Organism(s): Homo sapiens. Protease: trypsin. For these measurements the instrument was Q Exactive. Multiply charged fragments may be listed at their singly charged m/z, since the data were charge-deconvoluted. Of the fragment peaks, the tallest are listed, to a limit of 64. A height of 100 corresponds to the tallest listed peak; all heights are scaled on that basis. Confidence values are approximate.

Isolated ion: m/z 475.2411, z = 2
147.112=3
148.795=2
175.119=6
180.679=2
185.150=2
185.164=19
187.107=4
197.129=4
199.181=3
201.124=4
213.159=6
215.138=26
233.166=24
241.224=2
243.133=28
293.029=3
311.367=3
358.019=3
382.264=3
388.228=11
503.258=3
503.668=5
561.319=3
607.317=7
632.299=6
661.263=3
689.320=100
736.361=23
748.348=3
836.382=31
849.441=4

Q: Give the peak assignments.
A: 175.119: y1, 233.166: a2, 388.228: y3, 503.258: y4, 632.299: y5, 689.320: y6, 836.382: y7

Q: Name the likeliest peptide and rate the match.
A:
#1 LFGEDNVR (very high, 99%)